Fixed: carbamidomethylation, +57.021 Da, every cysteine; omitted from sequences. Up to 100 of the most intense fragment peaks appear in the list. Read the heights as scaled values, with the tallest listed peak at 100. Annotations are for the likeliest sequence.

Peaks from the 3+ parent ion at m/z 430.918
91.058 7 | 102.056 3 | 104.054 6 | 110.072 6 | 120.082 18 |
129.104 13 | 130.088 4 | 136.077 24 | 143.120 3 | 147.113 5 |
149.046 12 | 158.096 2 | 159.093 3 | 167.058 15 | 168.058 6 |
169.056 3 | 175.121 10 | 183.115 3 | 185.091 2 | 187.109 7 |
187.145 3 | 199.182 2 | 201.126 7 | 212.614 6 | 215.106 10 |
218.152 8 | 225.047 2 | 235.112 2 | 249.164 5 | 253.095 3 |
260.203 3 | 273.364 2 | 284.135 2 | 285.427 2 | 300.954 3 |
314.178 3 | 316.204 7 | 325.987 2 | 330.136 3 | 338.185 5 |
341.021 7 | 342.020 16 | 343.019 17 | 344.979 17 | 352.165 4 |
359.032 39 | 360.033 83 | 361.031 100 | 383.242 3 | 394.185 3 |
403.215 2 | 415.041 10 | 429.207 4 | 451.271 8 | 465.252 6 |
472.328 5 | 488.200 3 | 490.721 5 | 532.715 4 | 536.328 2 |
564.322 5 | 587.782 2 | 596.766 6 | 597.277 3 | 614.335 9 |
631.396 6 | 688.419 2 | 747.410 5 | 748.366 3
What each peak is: 136.077 -> Imm-Y, 175.121 -> y1, 614.335 -> y4, 451.271 -> y3, 465.252 -> b4, 110.072 -> Imm-H, 564.322 -> b5, 338.185 -> y2, 352.165 -> b3, 536.328 -> a5, 158.096 -> y1-NH3
Assignment: VHDLVLYLYR (confidence 90%)
Molecular formula: C62H95N15O15
Monoisotopic mass: 1289.7132 Da
Bonds covered: 7 of 9
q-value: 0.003
Measured neutral mass: 1289.732 Da
Termini: one end was not made by the enzyme
Order not shown by the fragments: V1-D3

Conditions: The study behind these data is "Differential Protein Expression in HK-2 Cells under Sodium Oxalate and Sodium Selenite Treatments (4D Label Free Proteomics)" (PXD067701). Biological source: Homo sapiens. The sample: strain: HK-2; material: cells. The protein sample was treated with trypsin for digestion. Fragmentation by HCD; spectra measured on Q Exactive.